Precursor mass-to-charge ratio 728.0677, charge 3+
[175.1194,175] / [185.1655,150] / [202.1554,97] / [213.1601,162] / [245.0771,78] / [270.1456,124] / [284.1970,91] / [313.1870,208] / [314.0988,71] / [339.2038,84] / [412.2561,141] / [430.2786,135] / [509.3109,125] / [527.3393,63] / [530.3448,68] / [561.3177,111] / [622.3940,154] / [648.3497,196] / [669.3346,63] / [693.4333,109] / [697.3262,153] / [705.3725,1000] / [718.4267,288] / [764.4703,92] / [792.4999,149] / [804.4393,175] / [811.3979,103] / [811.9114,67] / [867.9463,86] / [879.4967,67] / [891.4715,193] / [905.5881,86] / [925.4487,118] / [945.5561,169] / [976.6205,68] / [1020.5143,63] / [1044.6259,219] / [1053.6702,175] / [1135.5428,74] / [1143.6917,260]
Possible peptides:
1. IVAPGK[Propionyl]GILAADESVGSMAK[Propionyl]R: probable, 90%
Mods: propionylation on K6 and propionylation on K20
Elemental formula: C95H164N26O30S
Mass error: -0.7 ppm
Explained intensity: 57%
Organism: Homo sapiens
Neutral mass: 2181.181 Da
Order taken from the database: I1-V2, P4-K6, G7-I8, A19-K20
Interpreted peaks: y1 = 175.1194; y3 = 430.2786; y4 = 561.3177; y5 = 648.3497; y6 = 705.3725; y7 = 804.4393; y8 = 891.4715; y9 = 1020.5143; y10 = 1135.5428; b2 = 213.1601; b3 = 284.1970; b6 = 622.3940; b8 = 792.4999; b9 = 905.5881; b10 = 976.6205; a2 = 185.1655; internal DE = 245.0771; internal PGK[Propionyl] = 339.2038; internal GK[Propionyl]GI = 412.2561; internal PGK[Propionyl]GI = 509.3109

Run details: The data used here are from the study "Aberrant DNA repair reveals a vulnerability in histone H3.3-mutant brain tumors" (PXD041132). The sample analysed here came from Homo sapiens. Digestion enzyme: trypsin. Mass spectrometer Q Exactive HF, fragmentation HCD.